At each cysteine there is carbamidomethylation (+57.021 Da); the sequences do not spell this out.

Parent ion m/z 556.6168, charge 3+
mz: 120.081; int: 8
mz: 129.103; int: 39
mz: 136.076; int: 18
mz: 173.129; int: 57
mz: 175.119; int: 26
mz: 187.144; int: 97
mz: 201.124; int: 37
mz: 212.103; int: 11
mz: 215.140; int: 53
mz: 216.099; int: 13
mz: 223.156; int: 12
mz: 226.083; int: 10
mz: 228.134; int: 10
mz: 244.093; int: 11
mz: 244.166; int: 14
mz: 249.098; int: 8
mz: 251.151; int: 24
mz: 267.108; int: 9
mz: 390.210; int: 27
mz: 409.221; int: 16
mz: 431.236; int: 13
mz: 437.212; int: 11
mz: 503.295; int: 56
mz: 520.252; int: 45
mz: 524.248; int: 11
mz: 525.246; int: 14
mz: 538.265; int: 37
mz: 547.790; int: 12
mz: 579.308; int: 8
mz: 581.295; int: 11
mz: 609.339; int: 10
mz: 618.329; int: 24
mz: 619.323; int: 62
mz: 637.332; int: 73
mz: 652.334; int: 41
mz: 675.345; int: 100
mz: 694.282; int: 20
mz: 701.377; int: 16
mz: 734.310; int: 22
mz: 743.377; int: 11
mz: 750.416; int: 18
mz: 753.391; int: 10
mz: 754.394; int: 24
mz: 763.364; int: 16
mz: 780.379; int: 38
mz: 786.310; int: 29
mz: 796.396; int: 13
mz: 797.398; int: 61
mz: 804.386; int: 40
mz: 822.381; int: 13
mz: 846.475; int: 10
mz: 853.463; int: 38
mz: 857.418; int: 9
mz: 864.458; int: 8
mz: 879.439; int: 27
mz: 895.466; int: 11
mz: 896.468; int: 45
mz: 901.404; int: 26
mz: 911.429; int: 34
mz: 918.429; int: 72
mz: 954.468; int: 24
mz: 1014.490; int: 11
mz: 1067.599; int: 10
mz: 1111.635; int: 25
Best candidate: HLN[+0.9840]ATVINEGDINTR - 95%
Chemical formula: C69H114N22O26
Calculated mass: 1666.8275 Da
Precursor mass error: +0.7 ppm
Observed mass: 1666.829 Da
Annotation: y6+ (675.345), b6+ (637.332), y8+ (918.429), b6-H2O+ (619.323), y4+ (503.295), b5-H2O+ (520.252), y7+ (804.386), b5+ (538.265), y3+ (390.210), y1+ (175.119), y8-NH3+ (901.404), b2+ (251.151), b7+ (750.416), a4+ (409.221), a2+ (223.156), y9-NH3+ (1014.490), b4+ (437.212), a6+ (609.339), b8+ (864.458)

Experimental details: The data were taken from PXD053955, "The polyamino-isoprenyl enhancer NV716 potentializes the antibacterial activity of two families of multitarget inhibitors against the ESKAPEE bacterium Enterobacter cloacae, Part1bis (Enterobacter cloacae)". Sample from Enterobacter cloacae. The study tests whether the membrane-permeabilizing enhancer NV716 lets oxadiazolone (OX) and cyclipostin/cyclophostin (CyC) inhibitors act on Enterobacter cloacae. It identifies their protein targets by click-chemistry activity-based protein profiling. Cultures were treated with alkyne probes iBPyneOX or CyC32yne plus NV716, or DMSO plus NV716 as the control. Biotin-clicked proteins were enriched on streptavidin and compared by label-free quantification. Experimental condition: strain: ATCC 23355; material: cell lysate; extract: streptavidin enrichment of click-labelled proteins. Proteolysis was carried out with trypsin. Acquisition was done on Q Exactive Plus. Fragment peaks have been charge-reduced to 1+ wherever their charge could be determined.